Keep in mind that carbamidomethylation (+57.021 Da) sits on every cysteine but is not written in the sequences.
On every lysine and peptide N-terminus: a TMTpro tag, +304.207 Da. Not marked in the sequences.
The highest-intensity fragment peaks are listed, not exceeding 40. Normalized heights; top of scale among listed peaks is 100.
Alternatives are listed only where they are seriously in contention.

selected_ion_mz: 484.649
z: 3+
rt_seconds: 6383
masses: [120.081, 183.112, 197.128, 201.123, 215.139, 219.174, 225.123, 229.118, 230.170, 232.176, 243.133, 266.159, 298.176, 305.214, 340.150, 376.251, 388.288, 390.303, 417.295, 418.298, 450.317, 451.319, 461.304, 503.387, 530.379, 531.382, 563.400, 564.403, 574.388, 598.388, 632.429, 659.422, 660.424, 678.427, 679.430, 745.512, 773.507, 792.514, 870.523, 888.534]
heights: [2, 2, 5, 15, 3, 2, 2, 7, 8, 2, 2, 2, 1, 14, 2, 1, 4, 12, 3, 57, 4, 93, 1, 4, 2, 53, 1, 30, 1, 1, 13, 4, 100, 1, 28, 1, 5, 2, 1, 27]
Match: LLEIDLK
P(correct): 99%
Modified residues: only the fixed ones
Theoretical neutral mass: 1450.9256 Da
Backbone bonds with an ion: 6 of 6
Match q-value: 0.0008
Protein: Serine/arginine-rich splicing factor 6 (Srsf6, Q3TWW8)
Residues: 28-34
Organism: Mus musculus
Precursor neutral mass: 1450.925 Da
Order taken from the database: none
Peak annotations:
| m/z | ion |
|---|---|
| 451.319 | y1 |
| 564.403 | y2 |
| 679.430 | y3 |
| 792.514 | y4 |
| 418.298 | b1 |
| 531.382 | b2 |
| 660.424 | b3 |
| 773.507 | b4 |
| 888.534 | b5 |
| 870.523 | b5-H2O |
| 390.303 | a1 |
| 503.387 | a2 |
| 632.429 | a3 |
| 745.512 | a4 |
| 201.123 | internal-ID-CO |
| 215.139 | internal-LE-CO |
| 225.123 | internal-LE-H2O |
| 229.118 | internal-ID |
| 243.133 | internal-LE |
| 305.214 | intact tag |

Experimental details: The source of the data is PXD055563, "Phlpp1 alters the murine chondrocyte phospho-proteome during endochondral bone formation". Derived from Mus musculus. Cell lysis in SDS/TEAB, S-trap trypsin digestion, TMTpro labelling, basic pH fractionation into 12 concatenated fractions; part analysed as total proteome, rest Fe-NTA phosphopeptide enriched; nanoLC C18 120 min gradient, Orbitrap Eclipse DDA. Recorded for this sample: material: chondrocytes; extract: total protein (unenriched); fraction: 01. The proteins were cleaved with trypsin.